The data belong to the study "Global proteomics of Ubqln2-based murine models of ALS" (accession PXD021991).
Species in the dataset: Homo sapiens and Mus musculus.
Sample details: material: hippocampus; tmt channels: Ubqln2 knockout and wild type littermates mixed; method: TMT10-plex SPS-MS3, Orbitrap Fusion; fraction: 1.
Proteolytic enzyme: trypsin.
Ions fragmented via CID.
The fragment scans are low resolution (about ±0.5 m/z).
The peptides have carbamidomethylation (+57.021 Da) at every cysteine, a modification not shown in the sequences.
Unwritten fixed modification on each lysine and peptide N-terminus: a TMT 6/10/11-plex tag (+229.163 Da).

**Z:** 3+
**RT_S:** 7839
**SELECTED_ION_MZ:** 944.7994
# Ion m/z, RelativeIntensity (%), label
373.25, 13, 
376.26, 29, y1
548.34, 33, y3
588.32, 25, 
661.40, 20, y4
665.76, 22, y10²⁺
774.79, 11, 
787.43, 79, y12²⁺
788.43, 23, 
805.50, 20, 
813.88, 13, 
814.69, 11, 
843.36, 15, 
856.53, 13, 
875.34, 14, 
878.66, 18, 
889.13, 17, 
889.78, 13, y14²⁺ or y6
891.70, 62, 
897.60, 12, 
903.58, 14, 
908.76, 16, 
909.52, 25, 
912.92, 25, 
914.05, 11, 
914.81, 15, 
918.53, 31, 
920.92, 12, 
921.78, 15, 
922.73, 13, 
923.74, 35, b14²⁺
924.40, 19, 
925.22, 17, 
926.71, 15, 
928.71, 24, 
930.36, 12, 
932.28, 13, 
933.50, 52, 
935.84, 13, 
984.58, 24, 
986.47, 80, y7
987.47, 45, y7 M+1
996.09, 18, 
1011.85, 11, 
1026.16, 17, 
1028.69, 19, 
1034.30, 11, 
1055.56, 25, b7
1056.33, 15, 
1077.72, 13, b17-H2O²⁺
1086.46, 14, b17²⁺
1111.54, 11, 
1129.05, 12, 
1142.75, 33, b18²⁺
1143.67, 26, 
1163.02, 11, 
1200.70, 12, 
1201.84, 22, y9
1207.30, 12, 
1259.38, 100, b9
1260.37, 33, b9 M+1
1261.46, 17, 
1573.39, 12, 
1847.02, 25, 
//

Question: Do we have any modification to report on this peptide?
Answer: Yes, the following: oxidation on M2.

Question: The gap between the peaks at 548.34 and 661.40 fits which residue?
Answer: Measured gap 113.06 versus residue mass 113.08: a match to leucine or isoleucine (L/I).

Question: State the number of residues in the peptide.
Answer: 21 residues.

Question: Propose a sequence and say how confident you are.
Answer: EM(+15.99)YDDGVGFPFQSQPDLIGDK, probability 0.99

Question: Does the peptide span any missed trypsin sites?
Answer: Missed sites: 0.

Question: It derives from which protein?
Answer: Protein O-GlcNAcase (Oga, Q9EQQ9, Mus musculus), residues 734 to 754.

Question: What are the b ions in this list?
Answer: b7, b9, b14, b17 and b18.

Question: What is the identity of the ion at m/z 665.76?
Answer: That's y10²⁺ at m/z 665.76, in other words the last 10 residues (QSQPDLIGDK), charge 2+.